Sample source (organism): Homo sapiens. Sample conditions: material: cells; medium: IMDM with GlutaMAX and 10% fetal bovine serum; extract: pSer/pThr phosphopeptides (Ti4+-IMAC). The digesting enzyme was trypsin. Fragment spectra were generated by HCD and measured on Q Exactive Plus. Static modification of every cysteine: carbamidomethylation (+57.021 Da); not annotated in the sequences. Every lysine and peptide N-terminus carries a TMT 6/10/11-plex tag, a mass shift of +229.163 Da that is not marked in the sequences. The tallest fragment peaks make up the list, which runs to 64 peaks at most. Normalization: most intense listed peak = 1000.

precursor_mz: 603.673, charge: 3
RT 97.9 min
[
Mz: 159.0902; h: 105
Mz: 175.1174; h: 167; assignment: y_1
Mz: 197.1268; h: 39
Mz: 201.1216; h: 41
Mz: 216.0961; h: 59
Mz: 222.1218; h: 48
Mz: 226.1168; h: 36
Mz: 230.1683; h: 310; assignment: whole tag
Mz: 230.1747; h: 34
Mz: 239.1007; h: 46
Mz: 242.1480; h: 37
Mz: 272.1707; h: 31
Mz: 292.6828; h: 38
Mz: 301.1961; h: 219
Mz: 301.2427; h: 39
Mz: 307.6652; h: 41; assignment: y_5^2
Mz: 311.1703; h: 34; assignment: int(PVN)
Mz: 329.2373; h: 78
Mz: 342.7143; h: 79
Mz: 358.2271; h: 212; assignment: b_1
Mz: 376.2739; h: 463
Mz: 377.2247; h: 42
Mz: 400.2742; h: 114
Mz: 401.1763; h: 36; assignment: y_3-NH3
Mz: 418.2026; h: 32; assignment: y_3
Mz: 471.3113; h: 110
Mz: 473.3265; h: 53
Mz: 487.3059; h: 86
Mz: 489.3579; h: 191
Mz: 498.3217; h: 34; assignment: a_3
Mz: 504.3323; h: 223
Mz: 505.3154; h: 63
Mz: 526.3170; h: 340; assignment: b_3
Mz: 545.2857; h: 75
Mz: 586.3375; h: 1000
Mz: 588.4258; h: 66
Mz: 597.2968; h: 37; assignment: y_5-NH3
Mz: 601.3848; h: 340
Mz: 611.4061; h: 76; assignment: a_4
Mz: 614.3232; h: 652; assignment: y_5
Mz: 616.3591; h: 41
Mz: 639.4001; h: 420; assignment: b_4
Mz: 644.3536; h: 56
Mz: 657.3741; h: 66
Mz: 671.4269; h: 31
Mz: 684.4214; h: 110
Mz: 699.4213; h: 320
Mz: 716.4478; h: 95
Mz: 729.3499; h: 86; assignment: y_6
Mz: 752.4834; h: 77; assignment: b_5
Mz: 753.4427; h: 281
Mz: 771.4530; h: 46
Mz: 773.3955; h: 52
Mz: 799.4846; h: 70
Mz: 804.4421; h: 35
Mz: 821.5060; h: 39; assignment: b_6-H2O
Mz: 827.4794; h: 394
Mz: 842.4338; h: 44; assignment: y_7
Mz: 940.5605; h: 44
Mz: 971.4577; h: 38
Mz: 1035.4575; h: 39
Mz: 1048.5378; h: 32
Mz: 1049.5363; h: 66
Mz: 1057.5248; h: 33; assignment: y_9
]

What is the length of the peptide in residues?
Number of residues: 14.

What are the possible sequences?
- QPAIISQLDPVNER, probability 99%